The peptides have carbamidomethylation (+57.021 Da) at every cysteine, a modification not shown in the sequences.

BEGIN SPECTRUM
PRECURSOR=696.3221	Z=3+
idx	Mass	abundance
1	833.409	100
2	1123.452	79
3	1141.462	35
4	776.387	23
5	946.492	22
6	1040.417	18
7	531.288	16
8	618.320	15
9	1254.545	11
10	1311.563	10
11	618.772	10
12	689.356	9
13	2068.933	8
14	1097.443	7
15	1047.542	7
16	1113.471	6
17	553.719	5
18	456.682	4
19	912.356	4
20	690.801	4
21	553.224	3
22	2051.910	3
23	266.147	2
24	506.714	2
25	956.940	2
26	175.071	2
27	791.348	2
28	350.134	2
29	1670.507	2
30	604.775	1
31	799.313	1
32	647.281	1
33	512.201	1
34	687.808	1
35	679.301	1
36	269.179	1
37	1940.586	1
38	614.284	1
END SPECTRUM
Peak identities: 833.41 y9 | 1123.45 b10-H2O | 1141.46 b10 | 776.39 y8 | 946.49 y10 | 1040.42 b9 | 531.29 y5 | 618.32 y6 | 1254.55 b11 | 1311.56 b12 | 618.77 b11-H2O²⁺ | 689.36 y7 | 1047.54 y11 | 1113.47 a10 | 456.68 b8²⁺ | 912.36 b8 | 690.80 b13-H2O²⁺ | 266.15 y5²⁺ | 175.07 b2 | 647.28 b12-H2O²⁺ | 512.20 b9-NH3²⁺
Putative IDs:
#1 SSSDHHFNQTIGSASPSTAR [very high, 99%]
PTMs: none
Mass error: -0.9 ppm
Intensity explained: 90%
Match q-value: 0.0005
Protein match: Desmoglein-1 (DSG1, Q02413)
Residues: 1017-1036
Precursor neutral mass: 2085.944 Da

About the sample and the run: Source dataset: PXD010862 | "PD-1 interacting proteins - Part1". The biological material was derived from Mus musculus. The sample: material: CD4+ effector T cells; extract: Strep-Tactin affinity purification of PD-1 complexes. Protein digestion was performed with trypsin. For these measurements the instrument was Orbitrap Fusion Lumos. These are deconvoluted peaks, so an ion of higher charge, the precursor included, can appear at its 1+ m/z.